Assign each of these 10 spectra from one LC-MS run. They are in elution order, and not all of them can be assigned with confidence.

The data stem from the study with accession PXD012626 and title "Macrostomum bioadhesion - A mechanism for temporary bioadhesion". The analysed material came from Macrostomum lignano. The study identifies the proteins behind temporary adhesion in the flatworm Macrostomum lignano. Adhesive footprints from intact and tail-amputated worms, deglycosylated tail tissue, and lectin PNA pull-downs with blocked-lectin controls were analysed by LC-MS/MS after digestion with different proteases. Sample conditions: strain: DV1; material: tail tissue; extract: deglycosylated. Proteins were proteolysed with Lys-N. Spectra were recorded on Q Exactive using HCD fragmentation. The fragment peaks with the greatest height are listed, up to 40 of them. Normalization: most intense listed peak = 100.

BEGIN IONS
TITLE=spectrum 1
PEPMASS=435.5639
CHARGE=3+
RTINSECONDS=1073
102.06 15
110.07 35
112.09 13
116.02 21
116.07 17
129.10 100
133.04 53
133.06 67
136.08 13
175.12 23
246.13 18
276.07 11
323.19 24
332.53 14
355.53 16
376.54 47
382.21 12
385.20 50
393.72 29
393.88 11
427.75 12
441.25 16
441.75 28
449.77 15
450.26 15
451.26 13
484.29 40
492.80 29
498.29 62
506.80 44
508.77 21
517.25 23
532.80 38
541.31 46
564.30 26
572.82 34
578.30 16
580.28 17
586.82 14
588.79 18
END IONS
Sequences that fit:
1. KDRETRILC(+57.02)N (fairly high, 95%)
Modified residues: carbamidomethylation on C9 | Molecular formula: C52H93N19O18S | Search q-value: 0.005 | Order not fixed by the main ion series: D2-R6
Annotation: 133.06 is y1, 588.79 is y9++, 393.72 is b6++, 450.26 is b7++, 506.80 is b8++, 586.82 is b9++, 276.07 is y2-NH3, 580.28 is y9-NH3++, 385.20 is b6-NH3++, 441.25 is b7-H2O++, 441.75 is b7-NH3++, 498.29 is b8-NH3++, 578.30 is b9-NH3++, 102.06 is E immonium, 112.09 is R-NH3 immonium, 133.04 is C(cam) immonium

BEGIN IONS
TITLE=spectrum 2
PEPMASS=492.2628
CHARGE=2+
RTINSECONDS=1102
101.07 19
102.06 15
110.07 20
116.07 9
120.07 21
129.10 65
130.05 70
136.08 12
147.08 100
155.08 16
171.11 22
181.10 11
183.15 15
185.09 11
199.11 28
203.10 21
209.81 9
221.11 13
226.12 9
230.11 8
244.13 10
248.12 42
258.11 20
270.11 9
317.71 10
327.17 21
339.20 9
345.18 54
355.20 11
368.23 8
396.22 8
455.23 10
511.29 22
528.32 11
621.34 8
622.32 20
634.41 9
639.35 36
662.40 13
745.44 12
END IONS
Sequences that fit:
1. KPDIANPTGA (fairly high, 85%)
Modified residues: none | Molecular formula: C42H70N12O15 | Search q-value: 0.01 | Order not fixed by the main ion series: K1-N6, G9-A10
Annotation: 147.08 is y2, 248.12 is y3, 345.18 is y4, 639.35 is b6, 230.11 is y3-H2O, 327.17 is y4-H2O, 621.34 is b6-H2O, 622.32 is b6-NH3, 396.22 is IANP internal

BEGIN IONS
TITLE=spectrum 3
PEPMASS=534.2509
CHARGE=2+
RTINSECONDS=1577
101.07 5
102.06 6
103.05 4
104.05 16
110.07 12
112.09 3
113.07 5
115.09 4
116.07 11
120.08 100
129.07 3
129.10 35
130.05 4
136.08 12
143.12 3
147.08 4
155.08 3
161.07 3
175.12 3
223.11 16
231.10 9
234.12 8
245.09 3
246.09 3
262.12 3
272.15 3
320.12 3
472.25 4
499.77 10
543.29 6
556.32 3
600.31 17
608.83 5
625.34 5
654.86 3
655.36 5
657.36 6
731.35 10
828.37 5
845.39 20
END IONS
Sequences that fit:
1. KGASQAGMNFG (fairly high, 95%)
Modified residues: none | Molecular formula: C44H70N14O15S | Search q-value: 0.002 | Order not fixed by the main ion series: K1-Q5, F10-G11
Annotation: 223.11 is y2, 472.25 is b5, 543.29 is b6, 272.15 is b6++, 600.31 is b7, 731.35 is b8, 845.39 is b9, 320.12 is y3-NH3, 828.37 is b9-NH3, 129.07 is GA internal, 234.12 is NF-CO internal, 246.09 is MN internal, 262.12 is NF internal, 101.07 is Q immonium, 104.05 is M immonium, 120.08 is F immonium

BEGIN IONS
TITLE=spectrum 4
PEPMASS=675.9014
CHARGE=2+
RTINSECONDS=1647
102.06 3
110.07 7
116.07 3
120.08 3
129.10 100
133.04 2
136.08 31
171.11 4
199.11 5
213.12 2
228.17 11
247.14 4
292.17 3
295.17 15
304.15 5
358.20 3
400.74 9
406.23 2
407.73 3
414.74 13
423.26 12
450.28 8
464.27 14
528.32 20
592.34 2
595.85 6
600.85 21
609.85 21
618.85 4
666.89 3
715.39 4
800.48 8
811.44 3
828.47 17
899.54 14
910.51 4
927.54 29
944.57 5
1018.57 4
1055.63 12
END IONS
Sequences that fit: no reliable match

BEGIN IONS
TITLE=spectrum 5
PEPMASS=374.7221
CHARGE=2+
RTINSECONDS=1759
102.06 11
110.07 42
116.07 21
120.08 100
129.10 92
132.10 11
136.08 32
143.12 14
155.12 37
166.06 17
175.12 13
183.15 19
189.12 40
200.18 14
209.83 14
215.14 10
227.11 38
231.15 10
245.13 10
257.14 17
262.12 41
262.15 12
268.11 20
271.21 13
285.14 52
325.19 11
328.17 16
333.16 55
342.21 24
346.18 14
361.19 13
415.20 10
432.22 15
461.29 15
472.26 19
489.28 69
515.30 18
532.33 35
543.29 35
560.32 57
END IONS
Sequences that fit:
1. KVNFAVA (low, 50%)
Annotation: 189.12 is y2, 342.21 is b3, 489.28 is b4, 560.32 is b5, 325.19 is b3-NH3, 472.26 is b4-NH3, 543.29 is b5-NH3, 200.18 is a2, 461.29 is a4, 532.33 is a5, 333.16 is NFA internal, 361.19 is VNF internal, 432.22 is VNFA internal, 120.08 is F immonium

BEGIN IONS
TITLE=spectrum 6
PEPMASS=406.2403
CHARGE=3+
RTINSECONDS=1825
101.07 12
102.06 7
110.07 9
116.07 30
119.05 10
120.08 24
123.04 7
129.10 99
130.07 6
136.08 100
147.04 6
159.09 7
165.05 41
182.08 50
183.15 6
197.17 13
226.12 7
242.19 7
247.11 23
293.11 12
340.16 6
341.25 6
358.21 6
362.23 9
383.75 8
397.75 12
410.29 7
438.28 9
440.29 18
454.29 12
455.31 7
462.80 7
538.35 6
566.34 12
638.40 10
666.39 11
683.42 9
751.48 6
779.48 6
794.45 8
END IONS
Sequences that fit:
1. KLVEPRALQY (high, 98%)
Modified residues: none | Molecular formula: C56H93N15O15 | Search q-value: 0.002 | Order not fixed by the main ion series: K1-L2, E4-R6
Annotation: 182.08 is y1, 242.19 is b2, 341.25 is b3, 362.23 is b6++, 397.75 is b7++, 454.29 is b8++, 293.11 is y2-NH3, 438.28 is PRAL internal, 566.34 is PRALQ internal, 101.07 is Q immonium, 102.06 is E immonium, 136.08 is Y immonium

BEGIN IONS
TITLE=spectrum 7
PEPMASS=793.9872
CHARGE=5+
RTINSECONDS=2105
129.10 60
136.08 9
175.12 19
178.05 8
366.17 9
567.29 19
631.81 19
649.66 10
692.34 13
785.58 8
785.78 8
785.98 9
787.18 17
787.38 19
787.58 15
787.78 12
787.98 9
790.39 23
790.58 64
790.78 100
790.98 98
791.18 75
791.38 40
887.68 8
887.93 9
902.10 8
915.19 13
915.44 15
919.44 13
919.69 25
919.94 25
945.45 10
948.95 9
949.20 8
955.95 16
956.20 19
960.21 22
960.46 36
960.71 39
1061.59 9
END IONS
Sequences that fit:
1. KYQQQLREMQSQVEDEQRQRDEARELAMSAER (low, 60%)
Annotation: 175.12 is y1, 567.29 is y10++, 631.81 is y11++, 692.34 is y17+++, 902.10 is b21+++, 790.39 is prec-H2O^5, 790.58 is prec-NH3^5, 136.08 is Y immonium, 790.78 is prec-NH3^5 M+1, 790.98 is prec-NH3^5 M+2, 791.18 is prec-NH3^5 M+3

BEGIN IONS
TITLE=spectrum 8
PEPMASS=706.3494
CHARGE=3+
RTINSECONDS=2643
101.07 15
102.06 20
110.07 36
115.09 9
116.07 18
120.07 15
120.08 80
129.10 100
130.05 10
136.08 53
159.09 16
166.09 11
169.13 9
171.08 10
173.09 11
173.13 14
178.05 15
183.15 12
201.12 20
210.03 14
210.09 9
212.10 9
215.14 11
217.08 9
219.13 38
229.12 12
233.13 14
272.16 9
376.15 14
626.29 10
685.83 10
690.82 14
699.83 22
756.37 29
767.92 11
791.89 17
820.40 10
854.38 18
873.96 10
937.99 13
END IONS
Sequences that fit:
1. KGSEEWHPVNSFLAGTSATV (fairly high, 90%)
Modified residues: none | Molecular formula: C94H141N25O31 | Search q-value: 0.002 | Order not fixed by the main ion series: K1-H7, P8-S11, T16-A18, T19-V20
Annotation: 219.13 is y2, 854.38 is b7, 626.29 is b11++, 699.83 is b12++, 756.37 is b13++, 791.89 is b14++, 820.40 is b15++, 201.12 is y2-H2O, 272.16 is y3-H2O, 690.82 is b12-H2O++, 173.09 is AT internal, 217.08 is SE internal, 102.06 is E immonium, 110.07 is H immonium, 120.08 is F immonium, 159.09 is W immonium

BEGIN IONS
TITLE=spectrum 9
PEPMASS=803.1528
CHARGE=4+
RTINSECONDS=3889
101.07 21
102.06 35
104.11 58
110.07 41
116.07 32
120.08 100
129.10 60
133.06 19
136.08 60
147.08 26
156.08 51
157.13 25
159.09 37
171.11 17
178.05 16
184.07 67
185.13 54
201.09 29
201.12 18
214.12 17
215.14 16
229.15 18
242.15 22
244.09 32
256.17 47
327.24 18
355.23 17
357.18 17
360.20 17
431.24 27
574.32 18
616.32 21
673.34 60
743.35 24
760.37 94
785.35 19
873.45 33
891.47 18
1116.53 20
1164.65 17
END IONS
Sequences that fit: none found

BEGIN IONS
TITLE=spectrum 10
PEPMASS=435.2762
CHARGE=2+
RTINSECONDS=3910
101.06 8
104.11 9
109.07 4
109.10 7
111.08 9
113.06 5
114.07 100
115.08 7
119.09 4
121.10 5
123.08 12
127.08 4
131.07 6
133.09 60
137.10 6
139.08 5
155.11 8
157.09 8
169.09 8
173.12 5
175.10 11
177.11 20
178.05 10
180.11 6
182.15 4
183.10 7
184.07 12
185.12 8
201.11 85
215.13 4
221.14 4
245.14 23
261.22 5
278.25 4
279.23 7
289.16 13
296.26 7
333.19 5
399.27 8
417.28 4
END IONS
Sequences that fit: no peptide assigned